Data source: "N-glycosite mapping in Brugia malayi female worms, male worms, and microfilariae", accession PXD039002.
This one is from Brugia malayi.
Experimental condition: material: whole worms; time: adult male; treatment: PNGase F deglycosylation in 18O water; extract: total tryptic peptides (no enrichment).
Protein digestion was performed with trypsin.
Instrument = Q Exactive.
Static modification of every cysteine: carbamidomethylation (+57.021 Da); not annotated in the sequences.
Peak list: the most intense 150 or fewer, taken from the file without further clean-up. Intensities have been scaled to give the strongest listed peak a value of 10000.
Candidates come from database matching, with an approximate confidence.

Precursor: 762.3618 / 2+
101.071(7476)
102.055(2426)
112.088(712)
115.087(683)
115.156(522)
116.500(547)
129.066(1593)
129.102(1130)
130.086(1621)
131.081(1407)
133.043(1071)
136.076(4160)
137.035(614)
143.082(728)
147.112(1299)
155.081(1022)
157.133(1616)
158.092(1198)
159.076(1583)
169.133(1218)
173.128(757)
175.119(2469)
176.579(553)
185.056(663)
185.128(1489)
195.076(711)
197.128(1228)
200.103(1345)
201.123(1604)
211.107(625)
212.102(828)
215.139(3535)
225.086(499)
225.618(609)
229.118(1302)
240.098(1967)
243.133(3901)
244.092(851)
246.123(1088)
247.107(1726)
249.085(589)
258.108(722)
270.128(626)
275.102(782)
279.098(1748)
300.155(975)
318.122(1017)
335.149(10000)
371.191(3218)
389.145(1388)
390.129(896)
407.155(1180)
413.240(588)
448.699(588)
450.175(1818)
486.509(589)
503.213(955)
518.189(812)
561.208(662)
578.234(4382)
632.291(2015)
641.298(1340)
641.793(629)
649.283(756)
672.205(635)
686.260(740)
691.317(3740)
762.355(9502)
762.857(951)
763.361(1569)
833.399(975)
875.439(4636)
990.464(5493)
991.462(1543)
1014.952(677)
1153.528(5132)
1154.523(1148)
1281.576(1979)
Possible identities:
  LEQYDLAIQDCR	0.99
Modifications: only the fixed ones
Elemental formula: C64H102N18O23S
Precursor mass error: +0.3 ppm
Share of listed intensity explained: 75%
Neutral mass: 1522.709 Da
Peak assignments:
101.07 → Imm-Q
102.06 → Imm-E
112.09 → Imm-R-NH3
133.04 → Imm-C(cam)
136.08 → Imm-Y
157.13 → internal LA-CO
158.09 → y1-NH3
175.12 → y1
185.13 → internal LA
201.12 → internal DL-CO
215.14 → a2
229.12 → internal DL
240.10 → internal EQ-H2O
243.13 → b2
244.09 → internal QD
258.11 → internal EQ
279.10 → internal YD
300.16 → internal DLA
318.12 → y2-NH3
335.15 → y2
371.19 → b3
407.16 → internal QYD
413.24 → internal DLAI
450.18 → y3
561.21 → y4-NH3
578.23 → y4
632.29 → y10-H2O++
641.30 → y10++
641.79 → y10++ 13C
649.28 → b5
691.32 → y5
762.36 → parent++
762.86 → parent++ 13C
763.36 → parent++ 13C2
833.40 → b7
875.44 → y7
990.46 → y8
991.46 → y8 13C
1153.53 → y9
1154.52 → y9 13C
1281.58 → y10